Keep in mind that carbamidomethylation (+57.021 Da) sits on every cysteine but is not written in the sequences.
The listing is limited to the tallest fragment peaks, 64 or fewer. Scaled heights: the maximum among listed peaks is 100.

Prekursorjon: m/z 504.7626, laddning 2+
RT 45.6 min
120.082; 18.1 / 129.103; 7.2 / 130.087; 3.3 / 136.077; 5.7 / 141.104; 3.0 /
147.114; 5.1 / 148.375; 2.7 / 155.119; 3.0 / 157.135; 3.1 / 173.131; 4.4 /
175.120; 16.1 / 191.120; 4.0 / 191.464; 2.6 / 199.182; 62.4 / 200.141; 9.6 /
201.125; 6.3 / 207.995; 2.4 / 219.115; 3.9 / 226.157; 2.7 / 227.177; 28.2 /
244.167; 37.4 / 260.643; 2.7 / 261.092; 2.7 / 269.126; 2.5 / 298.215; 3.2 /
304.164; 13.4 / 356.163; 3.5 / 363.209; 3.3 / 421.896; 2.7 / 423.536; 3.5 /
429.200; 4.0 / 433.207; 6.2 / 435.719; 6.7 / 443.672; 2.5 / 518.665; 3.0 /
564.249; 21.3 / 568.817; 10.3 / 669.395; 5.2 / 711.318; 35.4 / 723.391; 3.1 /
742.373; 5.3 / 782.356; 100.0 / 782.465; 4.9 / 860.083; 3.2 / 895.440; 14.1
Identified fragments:
y1	175.120
y2	304.164
y3	433.207
y4	564.249
y5	711.318
y5^2	356.163
y6	782.356
y7	895.440
b2	227.177
b3	298.215
a2	199.182
int(AF-CO)	191.120
int(AF)	219.115
int(ME)	261.092
immonium F	120.082
Candidate: LLAFMEER [99%]
Calculated monoisotopic mass: 1007.5110 Da | Intensity explained: 67% | Backbone bonds with an ion: 7 of 7 | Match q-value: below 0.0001 | Organism: Trichoplusia ni | Order taken from the database: none

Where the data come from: The sample was obtained from Trichoplusia ni. Digestion: trypsin. These are HCD spectra acquired on Orbitrap Exploris 480.